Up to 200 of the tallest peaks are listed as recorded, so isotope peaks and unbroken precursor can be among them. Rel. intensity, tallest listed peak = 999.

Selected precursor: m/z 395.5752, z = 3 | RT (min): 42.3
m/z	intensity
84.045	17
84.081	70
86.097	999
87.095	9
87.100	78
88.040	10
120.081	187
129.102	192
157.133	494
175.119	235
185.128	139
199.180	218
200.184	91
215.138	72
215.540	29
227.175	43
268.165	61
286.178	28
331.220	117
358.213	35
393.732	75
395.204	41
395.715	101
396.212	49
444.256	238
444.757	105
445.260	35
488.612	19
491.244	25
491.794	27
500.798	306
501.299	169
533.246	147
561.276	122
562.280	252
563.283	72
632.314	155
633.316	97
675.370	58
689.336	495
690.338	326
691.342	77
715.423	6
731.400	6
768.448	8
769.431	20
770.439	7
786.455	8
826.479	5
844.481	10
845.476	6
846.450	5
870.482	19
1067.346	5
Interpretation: AIITALGVDRR
ID confidence: confident
Modified residues: none
Mass error: +0.1 ppm
Matched intensity: 57%
Bond coverage: 6 of 10
Order taken from the database: A1-I2, L6-D9
Ions assigned:
175.119 y1
331.220 y2
715.423 y6
358.213 y6++
786.455 y7
393.732 y7++
444.256 y8++
500.798 y9++
185.128 b2
768.448 y7-H2O
769.431 y7-NH3
870.482 y8-NH3
491.794 y9-H2O++
157.133 a2
199.180 internal II-CO
215.138 internal IT
227.175 internal II
268.165 internal ITA-H2O
286.178 internal ITA
86.097 L/I immonium
88.040 D immonium
87.100 L/I immonium 13C
444.757 y8++ 13C
445.260 y8++ 13C2
501.299 y9++ 13C
770.439 y7-NH3 13C

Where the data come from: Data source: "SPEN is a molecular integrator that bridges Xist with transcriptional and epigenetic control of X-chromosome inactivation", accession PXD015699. Biological source: Mus musculus. enzyme=trypsin. Data were collected with HCD fragmentation on Q Exactive HF-X.